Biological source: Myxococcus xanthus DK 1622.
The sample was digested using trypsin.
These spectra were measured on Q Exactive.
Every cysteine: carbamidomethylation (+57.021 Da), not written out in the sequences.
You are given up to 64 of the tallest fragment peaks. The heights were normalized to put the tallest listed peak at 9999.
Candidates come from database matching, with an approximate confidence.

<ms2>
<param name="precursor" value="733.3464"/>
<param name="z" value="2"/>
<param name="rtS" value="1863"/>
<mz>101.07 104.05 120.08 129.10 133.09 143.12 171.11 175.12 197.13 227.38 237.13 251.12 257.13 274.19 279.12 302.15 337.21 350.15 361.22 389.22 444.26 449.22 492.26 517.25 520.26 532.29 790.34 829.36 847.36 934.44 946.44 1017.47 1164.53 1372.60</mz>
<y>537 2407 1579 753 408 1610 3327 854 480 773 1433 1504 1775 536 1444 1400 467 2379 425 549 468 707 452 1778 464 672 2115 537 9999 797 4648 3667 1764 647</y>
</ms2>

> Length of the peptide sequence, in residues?
15 residues long.

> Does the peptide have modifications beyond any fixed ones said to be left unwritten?
None.

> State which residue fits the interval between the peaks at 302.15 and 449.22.
The separation is 147.07, consistent with phenylalanine (F) at residue mass 147.07.

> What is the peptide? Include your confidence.
AVMFAVGGTDNGGNR
Reliability: 0.99
Lower-ranked matches: n/a

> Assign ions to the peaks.
y9 847.36, y10 946.44, y11 1017.47, b2 171.11, immonium M 104.05, int(MFA) 350.15, y8 790.34, y5 517.25, y12 1164.53, a2 143.12, immonium F 120.08, int(MF-CO) 251.12, int(MF) 279.12, b3 302.15, y1 175.12, b4 449.22, y9-H2O 829.36, b5 520.26, a5 492.26

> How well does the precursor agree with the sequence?
The m/z should be 733.3463 in theory, so the error is +0.2 ppm.